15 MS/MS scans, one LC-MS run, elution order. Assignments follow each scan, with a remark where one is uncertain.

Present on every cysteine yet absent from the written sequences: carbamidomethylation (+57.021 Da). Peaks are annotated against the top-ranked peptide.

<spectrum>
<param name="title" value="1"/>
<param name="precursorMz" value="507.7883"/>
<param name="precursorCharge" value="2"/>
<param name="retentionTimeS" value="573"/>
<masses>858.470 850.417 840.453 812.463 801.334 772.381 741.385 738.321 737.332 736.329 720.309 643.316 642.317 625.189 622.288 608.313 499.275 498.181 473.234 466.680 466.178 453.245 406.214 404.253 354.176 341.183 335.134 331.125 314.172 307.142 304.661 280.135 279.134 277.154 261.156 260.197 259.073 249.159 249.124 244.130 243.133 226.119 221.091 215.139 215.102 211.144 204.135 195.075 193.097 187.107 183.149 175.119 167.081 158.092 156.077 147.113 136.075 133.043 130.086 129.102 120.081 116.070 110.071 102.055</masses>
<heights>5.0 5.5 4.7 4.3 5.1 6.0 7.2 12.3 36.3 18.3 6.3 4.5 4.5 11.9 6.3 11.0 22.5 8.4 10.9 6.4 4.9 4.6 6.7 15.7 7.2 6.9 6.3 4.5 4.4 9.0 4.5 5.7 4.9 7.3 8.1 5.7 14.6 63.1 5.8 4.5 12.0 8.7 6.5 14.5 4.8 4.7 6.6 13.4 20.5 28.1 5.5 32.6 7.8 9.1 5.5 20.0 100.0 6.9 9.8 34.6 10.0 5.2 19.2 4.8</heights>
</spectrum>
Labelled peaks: immonium E at 102.055; y1-NH3 at 158.092; y1 at 175.119; precursor-NH3^2 at 499.275; b6 at 642.317; b7 at 741.385; a8 at 812.463; b8 at 840.453; y8 at 858.470
Top candidate: RGEVEAVVR, 0.90
Calculated monoisotopic mass: 1013.5618 Da
Explained intensity: 12%
Bond coverage: 4 of 8

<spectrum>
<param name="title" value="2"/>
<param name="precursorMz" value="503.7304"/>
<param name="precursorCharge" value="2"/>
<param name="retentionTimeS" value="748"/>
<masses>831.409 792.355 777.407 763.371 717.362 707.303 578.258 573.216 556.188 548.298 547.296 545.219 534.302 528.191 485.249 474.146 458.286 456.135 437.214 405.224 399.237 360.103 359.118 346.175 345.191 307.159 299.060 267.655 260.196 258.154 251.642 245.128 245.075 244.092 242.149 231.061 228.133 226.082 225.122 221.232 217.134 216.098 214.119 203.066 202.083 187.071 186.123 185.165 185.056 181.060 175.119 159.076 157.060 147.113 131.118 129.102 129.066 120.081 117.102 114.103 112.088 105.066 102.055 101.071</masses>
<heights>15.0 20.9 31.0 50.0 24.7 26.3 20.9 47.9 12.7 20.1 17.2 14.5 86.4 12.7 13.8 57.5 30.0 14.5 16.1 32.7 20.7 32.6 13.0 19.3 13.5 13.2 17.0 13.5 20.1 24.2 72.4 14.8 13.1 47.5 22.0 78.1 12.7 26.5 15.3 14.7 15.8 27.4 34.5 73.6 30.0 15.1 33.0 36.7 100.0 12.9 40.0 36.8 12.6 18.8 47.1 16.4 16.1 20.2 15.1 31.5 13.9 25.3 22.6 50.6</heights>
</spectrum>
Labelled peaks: immonium E at 102.055; y1-H2O at 129.102; y1 at 147.113; a2 at 159.076; y2-H2O at 186.123; b2 at 187.071; y8-H2O^2 at 437.214; y5 at 578.258; y6 at 707.303
Top candidate: DAIEEMNGK, 0.90
Calculated monoisotopic mass: 1005.4437 Da
Explained intensity: 11%
Bond coverage: 4 of 8

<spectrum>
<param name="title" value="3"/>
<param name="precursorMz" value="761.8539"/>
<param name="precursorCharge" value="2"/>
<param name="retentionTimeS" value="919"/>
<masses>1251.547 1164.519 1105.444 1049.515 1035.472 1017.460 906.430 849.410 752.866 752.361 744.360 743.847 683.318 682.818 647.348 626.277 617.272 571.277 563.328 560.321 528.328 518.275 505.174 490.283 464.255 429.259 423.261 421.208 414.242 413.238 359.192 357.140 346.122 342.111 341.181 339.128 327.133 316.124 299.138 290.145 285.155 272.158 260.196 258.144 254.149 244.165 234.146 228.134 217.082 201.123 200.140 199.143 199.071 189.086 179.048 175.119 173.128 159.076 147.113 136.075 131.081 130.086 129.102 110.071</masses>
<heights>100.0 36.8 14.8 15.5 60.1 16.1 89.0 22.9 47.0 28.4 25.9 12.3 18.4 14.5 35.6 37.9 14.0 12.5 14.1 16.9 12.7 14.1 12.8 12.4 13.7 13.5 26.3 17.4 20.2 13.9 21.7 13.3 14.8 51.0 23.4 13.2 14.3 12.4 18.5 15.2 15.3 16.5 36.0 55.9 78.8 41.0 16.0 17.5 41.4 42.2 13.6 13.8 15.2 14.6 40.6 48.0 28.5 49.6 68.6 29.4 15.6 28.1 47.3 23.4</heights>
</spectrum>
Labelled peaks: immonium H at 110.071; y1-H2O at 129.102; y1-NH3 at 130.086; a2 at 131.081; immonium Y at 136.075; y1 at 147.113; b2 at 159.076; SI-CO internal at 173.128; SE-CO internal at 189.086; SE-H2O internal at 199.071; SI internal at 201.123; SE internal at 217.082; a3 at 244.165; b3-H2O at 254.149; y2 at 260.196; b3 at 272.158; b4-H2O at 341.181; SEE internal at 346.122; b4 at 359.192; y3 at 423.261; y4 at 560.321; b6 at 617.272; y11^2 at 626.277; y5 at 647.348; y12^2 at 682.818; y12^2 M+1 at 683.318; y6-H2O at 744.360; y7 at 849.410; y8 at 906.430; y9-H2O at 1017.460; y9 at 1035.472; y10 at 1164.519; y11 at 1251.547
Top candidate: ASISEEGSDSHYLK, 0.99
Calculated monoisotopic mass: 1521.6947 Da
Explained intensity: 64%
Bond coverage: 11 of 13

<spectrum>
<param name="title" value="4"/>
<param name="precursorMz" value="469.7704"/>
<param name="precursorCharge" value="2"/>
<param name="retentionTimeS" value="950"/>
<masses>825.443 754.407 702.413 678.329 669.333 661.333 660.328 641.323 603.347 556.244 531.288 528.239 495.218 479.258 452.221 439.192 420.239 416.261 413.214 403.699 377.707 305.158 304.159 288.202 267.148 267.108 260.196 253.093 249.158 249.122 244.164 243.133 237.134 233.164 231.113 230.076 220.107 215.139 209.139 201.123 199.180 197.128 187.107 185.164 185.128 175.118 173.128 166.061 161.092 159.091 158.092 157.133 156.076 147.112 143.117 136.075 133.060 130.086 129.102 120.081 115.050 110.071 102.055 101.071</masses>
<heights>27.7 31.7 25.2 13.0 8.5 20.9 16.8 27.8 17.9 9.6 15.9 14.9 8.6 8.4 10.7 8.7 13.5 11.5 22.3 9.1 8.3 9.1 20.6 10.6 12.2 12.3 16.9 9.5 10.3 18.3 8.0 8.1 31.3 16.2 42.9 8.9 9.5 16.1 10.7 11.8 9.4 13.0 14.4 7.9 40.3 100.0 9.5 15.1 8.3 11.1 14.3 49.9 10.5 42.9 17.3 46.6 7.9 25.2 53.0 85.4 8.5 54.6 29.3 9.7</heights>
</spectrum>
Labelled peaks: immonium E at 102.055; immonium H at 110.071; y1-H2O at 129.102; y1-NH3 at 130.086; y1 at 147.112; a2 at 157.133; b2 at 185.128; y6^2 at 377.707; y3 at 413.214; ILDH internal at 479.258; LDHE internal at 495.218; y4 at 528.239; y5 at 641.323; y6 at 754.407; y7 at 825.443
Top candidate: IAILDHEK, 0.99
Calculated monoisotopic mass: 937.5233 Da
Explained intensity: 34%
Bond coverage: 6 of 7

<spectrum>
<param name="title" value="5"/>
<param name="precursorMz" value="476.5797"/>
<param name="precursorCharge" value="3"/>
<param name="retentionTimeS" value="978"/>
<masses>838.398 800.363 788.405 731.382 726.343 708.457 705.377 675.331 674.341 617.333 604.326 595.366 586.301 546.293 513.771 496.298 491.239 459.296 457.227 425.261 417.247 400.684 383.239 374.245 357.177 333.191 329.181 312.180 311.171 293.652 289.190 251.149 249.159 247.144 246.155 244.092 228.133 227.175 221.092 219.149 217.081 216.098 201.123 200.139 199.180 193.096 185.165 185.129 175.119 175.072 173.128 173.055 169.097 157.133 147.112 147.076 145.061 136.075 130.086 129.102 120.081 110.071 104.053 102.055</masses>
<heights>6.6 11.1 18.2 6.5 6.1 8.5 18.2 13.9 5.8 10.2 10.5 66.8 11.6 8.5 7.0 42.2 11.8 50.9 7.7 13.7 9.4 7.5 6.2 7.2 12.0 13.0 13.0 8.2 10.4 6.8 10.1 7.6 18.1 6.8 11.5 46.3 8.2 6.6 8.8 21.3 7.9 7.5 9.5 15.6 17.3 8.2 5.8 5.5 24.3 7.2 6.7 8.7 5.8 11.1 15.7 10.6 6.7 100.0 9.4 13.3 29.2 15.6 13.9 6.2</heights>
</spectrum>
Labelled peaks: immonium H at 110.071; a2 at 147.076; b2 at 175.072; y1 at 175.119; y2 at 246.155; y7^2 at 400.684; y8^2 at 457.227; y9^2 at 513.771; y7 at 800.363
Top candidate: SSNILLTNSHDAR, 0.90
Calculated monoisotopic mass: 1426.7165 Da
Explained intensity: 11%
Bond coverage: 6 of 12
Likely also present: GDAIVALHR, charge 2, m/z 476.27; its peaks: b2 at 173.055; b3 at 244.092; y2 at 312.180; b4 at 357.177; y3 at 425.261; y4 at 496.298; y5 at 595.366

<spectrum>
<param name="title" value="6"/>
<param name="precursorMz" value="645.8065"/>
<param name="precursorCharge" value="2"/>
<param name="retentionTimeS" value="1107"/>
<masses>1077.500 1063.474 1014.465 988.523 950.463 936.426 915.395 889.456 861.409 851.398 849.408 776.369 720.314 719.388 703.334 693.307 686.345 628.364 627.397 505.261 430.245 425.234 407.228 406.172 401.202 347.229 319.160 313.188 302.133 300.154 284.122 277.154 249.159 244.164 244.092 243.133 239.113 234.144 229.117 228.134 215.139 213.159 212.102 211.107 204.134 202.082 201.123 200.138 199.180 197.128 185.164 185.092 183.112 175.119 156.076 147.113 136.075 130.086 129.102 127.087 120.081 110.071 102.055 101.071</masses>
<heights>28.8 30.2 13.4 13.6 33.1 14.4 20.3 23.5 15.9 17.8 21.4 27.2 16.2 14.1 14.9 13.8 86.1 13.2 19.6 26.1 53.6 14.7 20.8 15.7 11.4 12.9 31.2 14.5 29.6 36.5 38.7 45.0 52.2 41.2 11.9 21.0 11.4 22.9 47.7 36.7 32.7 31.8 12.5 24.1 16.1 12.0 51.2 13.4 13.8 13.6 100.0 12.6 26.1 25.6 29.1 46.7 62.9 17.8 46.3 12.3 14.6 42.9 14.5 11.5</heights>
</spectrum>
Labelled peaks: y1-H2O at 129.102; y1-NH3 at 130.086; y1 at 147.113; a2 at 200.138; b2-NH3 at 211.107; b2 at 228.134; y3 at 430.245; y6 at 703.334; y8 at 861.409; y10 at 1063.474
Top candidate: LNSDGTASDPWK, 0.90
Calculated monoisotopic mass: 1289.5888 Da
Explained intensity: 17%
Bond coverage: 5 of 11
Likely also present: IVDNETISVDGK, charge 2, m/z 645.33; its peaks: y2 at 204.134; b2 at 213.159; y3 at 319.160; y5 at 505.261; y7 at 719.388; y10 at 1077.500

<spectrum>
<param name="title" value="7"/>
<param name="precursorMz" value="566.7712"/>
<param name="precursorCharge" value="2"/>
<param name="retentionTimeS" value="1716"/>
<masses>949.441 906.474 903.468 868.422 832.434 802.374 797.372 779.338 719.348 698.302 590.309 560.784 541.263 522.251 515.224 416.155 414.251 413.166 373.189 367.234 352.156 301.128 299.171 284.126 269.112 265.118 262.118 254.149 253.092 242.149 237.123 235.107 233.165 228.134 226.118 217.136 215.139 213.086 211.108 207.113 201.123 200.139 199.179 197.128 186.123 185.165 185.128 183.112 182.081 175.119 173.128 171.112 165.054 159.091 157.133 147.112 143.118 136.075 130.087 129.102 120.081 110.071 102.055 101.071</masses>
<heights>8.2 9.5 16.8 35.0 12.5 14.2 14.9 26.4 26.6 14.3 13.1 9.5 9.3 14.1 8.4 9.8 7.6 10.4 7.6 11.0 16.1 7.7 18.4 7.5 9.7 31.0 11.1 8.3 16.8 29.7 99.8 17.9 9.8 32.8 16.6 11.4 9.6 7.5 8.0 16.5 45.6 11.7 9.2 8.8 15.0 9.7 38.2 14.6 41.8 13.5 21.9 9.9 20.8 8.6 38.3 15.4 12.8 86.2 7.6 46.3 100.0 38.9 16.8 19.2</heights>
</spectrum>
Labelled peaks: y1-H2O at 129.102; y1-NH3 at 130.087; immonium Y at 136.075; y1 at 147.112; a2 at 237.123; b2 at 265.118; y6 at 797.372; y7 at 868.422
Top candidate: TYAVDCYLK, 0.90
Calculated monoisotopic mass: 1131.5270 Da
Explained intensity: 26%
Bond coverage: 3 of 8
Likely also present: LNALEACALR, charge 2, m/z 565.80; its peaks: y1 at 175.119; b2 at 228.134; b3 at 299.171; y5 at 590.309; y6 at 719.348; y7 at 832.434; y8 at 903.468

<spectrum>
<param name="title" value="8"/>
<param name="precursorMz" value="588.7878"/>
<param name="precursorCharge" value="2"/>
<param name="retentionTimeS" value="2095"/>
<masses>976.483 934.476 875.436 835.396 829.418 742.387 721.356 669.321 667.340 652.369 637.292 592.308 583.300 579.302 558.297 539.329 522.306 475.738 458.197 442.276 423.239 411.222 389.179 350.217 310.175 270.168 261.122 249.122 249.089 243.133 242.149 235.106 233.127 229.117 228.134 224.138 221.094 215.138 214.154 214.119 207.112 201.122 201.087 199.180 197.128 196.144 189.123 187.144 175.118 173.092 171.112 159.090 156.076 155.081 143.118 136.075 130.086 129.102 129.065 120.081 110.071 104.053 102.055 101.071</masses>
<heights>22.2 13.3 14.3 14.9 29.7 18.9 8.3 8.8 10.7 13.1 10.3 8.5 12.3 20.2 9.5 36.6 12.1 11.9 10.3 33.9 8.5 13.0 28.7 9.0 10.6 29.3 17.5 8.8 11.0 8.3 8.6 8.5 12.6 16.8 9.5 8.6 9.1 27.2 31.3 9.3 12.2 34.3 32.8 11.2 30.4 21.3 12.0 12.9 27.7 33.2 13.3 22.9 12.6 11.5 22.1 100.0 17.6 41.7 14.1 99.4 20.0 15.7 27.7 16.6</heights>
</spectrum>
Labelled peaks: immonium E at 102.055; immonium F at 120.081; immonium Y at 136.075; a2 at 173.092; y1 at 175.118; b2 at 201.087; y3 at 423.239; y4 at 522.306; y6 at 742.387; y7 at 829.418; y8 at 976.483
Top candidate: AEFSGYVFTR, 0.99
Calculated monoisotopic mass: 1175.5611 Da
Explained intensity: 32%
Bond coverage: 6 of 9

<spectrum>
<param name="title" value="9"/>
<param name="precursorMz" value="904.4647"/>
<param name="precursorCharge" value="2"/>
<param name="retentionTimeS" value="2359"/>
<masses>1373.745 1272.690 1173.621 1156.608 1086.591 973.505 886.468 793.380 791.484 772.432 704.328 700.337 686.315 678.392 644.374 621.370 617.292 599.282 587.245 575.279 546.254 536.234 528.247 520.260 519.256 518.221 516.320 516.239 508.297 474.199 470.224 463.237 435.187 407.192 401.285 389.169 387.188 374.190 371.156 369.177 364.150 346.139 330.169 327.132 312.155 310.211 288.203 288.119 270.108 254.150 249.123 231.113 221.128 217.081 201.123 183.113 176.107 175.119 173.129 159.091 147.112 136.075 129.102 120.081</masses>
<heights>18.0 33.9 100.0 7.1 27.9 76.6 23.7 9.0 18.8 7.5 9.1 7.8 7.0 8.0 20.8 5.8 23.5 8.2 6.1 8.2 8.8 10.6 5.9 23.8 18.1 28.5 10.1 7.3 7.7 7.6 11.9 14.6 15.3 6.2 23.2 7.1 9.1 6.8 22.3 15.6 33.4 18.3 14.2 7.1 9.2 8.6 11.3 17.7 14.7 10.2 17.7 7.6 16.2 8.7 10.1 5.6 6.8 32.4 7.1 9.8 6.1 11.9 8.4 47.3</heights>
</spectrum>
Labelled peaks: immonium F at 120.081; TV-CO internal at 173.129; y1 at 175.119; TV-H2O internal at 183.113; TV internal at 201.123; TD internal at 217.081; a2 at 221.128; b2-H2O at 231.113; b2 at 249.123; TDA-H2O internal at 270.108; TDA internal at 288.119; y2 at 288.203; b3-H2O at 346.139; b3 at 364.150; DATV internal at 387.188; TDAT internal at 389.169; y3 at 401.285; a4 at 407.192; b4 at 435.187; b5-H2O at 518.221; b5 at 536.234; b6-H2O at 617.292; y6 at 644.374; b7-H2O at 704.328; y7 at 772.432; y8 at 886.468; y9 at 973.505; y10 at 1086.591; y11 at 1173.621; y12 at 1272.690; y13 at 1373.745
Top candidate: FTDATVSISNQGADLIR, 0.99
Calculated monoisotopic mass: 1806.9112 Da
Explained intensity: 67%
Bond coverage: 13 of 16

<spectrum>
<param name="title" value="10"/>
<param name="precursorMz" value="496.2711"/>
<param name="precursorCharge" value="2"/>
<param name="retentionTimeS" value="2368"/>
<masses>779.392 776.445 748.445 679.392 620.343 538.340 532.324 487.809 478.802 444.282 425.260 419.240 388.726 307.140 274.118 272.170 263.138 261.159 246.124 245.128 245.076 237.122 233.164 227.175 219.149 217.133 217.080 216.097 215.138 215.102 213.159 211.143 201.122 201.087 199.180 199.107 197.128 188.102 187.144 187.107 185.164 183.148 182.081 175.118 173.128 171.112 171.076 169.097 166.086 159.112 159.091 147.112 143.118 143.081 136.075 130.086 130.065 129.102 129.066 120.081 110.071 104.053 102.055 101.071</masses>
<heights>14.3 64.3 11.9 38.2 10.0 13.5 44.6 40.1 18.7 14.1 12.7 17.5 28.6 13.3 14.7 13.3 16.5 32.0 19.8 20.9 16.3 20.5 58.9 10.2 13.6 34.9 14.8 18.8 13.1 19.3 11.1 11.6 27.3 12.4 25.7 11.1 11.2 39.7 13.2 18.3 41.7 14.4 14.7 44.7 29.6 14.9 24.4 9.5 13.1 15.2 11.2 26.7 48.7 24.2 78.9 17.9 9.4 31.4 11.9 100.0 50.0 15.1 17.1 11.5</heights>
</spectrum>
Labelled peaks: immonium F at 120.081; y1 at 175.118; a2 at 188.102; b2 at 216.097; y2 at 272.170; y6^2 at 388.726; y3 at 419.240; y4 at 532.324; y5 at 679.392; y6 at 776.445
Top candidate: NTPFLFPR, 0.99
Calculated monoisotopic mass: 990.5287 Da
Explained intensity: 27%
Bond coverage: 6 of 7

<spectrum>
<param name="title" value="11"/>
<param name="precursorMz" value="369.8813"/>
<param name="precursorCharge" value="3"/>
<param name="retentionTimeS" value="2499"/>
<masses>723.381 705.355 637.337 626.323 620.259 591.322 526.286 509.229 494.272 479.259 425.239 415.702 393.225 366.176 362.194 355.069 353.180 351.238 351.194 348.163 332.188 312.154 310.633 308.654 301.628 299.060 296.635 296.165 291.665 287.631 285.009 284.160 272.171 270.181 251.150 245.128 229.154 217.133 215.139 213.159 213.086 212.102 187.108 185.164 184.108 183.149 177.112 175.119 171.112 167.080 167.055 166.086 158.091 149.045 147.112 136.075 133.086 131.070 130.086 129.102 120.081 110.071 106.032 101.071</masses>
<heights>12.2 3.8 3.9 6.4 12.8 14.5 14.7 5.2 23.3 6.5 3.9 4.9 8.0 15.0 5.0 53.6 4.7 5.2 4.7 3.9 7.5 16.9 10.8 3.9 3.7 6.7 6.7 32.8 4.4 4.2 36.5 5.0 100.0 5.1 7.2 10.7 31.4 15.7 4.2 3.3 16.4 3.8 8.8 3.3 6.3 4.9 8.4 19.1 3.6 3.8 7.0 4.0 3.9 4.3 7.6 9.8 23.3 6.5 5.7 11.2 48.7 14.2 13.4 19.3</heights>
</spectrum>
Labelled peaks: immonium H at 110.071; immonium F at 120.081; y1-NH3 at 158.091; y1 at 175.119; a2 at 183.149; y2 at 272.171; y8^3 at 332.188; HLD internal at 366.176; LHLD internal at 479.259; y5 at 637.337; PFLHLD internal at 723.381
Top candidate: LPFLHLDPR, 0.80 / something unlisted, 0.20

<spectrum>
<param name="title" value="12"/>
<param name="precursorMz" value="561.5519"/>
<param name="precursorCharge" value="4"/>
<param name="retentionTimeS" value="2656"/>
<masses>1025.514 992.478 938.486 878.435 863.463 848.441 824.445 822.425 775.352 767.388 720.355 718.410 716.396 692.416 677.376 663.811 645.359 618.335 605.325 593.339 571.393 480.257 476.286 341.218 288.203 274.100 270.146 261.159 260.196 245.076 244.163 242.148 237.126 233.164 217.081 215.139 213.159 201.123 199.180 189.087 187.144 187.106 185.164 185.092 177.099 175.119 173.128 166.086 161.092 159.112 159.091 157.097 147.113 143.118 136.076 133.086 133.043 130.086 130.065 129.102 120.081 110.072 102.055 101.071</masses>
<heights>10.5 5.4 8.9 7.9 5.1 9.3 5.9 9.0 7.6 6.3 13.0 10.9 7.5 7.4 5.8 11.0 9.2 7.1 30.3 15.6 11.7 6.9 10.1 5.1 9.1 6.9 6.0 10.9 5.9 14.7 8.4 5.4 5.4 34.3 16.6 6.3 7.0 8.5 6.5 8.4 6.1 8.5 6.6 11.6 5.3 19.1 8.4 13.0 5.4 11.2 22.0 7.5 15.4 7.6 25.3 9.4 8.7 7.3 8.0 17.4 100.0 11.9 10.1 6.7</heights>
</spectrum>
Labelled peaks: immonium H at 110.072; immonium F at 120.081; y1-H2O at 129.102; y1-NH3 at 130.086; y1 at 147.113; a2 at 233.164; y2 at 260.196; b2 at 261.159; y9-NH3^2 at 480.257; y6 at 645.359; y7 at 716.396; y16^2 at 848.441; y8 at 863.463
Top candidate: FLTSVSTSVHHALFAGDNVIK, 0.90
Calculated monoisotopic mass: 2242.1746 Da
Explained intensity: 33%
Bond coverage: 7 of 20

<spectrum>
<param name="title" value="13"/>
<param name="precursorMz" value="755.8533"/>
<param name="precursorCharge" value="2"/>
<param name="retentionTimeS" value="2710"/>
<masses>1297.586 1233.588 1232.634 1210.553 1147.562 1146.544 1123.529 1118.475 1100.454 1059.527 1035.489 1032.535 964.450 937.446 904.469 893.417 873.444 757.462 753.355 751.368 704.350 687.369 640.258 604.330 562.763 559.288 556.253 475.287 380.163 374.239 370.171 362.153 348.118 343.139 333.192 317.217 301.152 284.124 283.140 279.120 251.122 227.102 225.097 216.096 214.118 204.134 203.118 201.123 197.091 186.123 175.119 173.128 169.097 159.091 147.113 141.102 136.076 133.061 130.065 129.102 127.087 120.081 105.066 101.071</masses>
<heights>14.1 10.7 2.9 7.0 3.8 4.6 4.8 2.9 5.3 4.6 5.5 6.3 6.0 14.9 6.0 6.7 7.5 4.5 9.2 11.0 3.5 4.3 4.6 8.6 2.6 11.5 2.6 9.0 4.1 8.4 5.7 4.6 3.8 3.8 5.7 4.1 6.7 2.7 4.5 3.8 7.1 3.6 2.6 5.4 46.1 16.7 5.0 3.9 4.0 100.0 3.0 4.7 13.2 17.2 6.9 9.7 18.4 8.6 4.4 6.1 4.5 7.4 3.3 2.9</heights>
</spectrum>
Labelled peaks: y1-H2O at 129.102; y1 at 147.113; immonium W at 159.091; a2 at 186.123; b2-NH3 at 197.091; y2 at 204.134; b2 at 214.118; b3-H2O at 283.140; b3-NH3 at 284.124; b3 at 301.152; y3 at 317.217; b4-H2O at 370.171; y4 at 374.239; y5 at 475.287; b5-H2O at 556.253; y6 at 604.330; y7-CH4SO at 687.369; y7 at 751.368; y8-CH4SO at 873.444; y8 at 937.446; y9-CH4SO at 1059.527; y9 at 1123.529; y10 at 1210.553; y11-CH4SO at 1233.588; y11 at 1297.586
Top candidate: NVSSWWM(+15.99)ETGLGK, 0.99
Calculated monoisotopic mass: 1509.6922 Da
Explained intensity: 60%
Bond coverage: 11 of 12

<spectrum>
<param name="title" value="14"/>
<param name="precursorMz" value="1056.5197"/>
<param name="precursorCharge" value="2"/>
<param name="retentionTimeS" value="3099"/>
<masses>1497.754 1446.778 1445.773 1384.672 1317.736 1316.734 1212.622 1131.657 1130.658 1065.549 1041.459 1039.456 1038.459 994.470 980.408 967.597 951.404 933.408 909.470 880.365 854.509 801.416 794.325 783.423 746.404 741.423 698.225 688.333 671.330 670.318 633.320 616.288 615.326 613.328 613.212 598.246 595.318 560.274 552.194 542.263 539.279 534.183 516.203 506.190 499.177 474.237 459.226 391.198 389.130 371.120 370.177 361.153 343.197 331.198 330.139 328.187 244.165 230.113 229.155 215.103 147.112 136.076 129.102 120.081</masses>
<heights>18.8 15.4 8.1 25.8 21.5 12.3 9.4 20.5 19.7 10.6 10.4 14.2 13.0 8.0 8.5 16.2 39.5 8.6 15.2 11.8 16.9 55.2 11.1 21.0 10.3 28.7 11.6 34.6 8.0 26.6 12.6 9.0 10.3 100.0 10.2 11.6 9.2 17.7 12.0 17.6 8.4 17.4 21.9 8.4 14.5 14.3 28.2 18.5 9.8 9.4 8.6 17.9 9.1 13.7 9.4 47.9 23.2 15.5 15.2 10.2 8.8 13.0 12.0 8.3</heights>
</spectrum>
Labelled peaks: immonium F at 120.081; y1-H2O at 129.102; immonium Y at 136.076; y1 at 147.112; b6-NH3 at 499.177; b6 at 516.203; b7-NH3 at 598.246; y5-NH3 at 616.288; y5 at 633.320; y6 at 746.404; y7 at 909.470; y9 at 1065.549; y10 at 1212.622; y12 at 1384.672; y13 at 1497.754
Top candidate: DASGNAVLGDFGVYIQQETK, 0.90
Calculated monoisotopic mass: 2111.0171 Da
Explained intensity: 18%
Bond coverage: 9 of 19

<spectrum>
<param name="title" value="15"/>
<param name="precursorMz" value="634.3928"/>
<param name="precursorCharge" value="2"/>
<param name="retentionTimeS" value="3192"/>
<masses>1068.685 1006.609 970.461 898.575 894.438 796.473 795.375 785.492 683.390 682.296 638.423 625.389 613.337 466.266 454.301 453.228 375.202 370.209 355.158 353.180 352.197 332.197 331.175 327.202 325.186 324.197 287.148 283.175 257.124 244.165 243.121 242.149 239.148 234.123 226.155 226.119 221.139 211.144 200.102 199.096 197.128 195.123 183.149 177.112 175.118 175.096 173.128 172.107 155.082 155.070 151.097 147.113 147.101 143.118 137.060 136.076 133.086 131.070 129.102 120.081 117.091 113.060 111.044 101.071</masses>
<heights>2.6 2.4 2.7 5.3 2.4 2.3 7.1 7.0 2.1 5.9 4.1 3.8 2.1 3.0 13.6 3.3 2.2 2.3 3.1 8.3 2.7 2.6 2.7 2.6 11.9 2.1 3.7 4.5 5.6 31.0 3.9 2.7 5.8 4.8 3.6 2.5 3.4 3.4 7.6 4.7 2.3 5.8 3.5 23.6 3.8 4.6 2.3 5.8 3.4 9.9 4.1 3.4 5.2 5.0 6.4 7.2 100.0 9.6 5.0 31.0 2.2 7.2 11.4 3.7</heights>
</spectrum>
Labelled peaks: a1 at 101.071; immonium F at 120.081; y1-H2O at 129.102; y1 at 147.113; a2 at 172.107; b2 at 200.102; y2-H2O at 226.155; AGI internal at 242.149; y2 at 244.165; b3 at 257.124; LFA internal at 332.197; b4-H2O at 352.197; b4-NH3 at 353.180; b4 at 370.209; y4 at 454.301; b5-NH3 at 466.266; b6-NH3 at 613.337; precursor-H2O^2 at 625.389; y6 at 638.423; b7-H2O at 683.390; y7 at 785.492; b8-H2O at 796.473; y8 at 898.575; b10-H2O at 1006.609; y10 at 1068.685
Top candidate: QAGILFAIPIPK, 0.99
Calculated monoisotopic mass: 1266.7700 Da
Explained intensity: 35%
Bond coverage: 8 of 11

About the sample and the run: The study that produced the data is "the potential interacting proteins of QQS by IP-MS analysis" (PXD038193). The biological source of the sample is Arabidopsis thaliana. The study looks for proteins that interact with QQS in Arabidopsis anthers at flower stages 12-15. Anthers from plants overexpressing tagged QQS (35S:QQS-Flag or 35S:QQS-GFP) and from wild type were immunoprecipitated with anti-FLAG or anti-GFP and analysed by MS. Wild type serves as the background control for each tag. Experimental condition: material: anthers; time: flower stage 12-15; genotype: wild type; extract: anti-FLAG immunoprecipitation. Digestion protease: trypsin. Instrument and fragmentation method: LTQ, HCD.